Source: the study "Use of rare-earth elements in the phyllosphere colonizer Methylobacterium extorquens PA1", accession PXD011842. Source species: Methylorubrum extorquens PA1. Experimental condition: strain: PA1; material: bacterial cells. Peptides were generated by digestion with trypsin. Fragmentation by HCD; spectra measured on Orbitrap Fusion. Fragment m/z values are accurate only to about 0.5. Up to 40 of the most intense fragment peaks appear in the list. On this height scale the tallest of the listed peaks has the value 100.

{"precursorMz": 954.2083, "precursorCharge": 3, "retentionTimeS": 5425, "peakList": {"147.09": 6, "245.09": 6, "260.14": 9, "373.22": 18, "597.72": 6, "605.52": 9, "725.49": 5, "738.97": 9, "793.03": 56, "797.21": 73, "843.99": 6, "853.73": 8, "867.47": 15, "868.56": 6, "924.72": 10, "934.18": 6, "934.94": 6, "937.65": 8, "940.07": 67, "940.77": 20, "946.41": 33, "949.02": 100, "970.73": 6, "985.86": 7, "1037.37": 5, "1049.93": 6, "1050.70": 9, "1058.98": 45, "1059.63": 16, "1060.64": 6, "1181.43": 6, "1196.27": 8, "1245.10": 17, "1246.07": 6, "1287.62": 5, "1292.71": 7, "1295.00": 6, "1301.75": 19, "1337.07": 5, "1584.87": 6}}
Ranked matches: unidentified
Precursor neutral mass: 2859.603 Da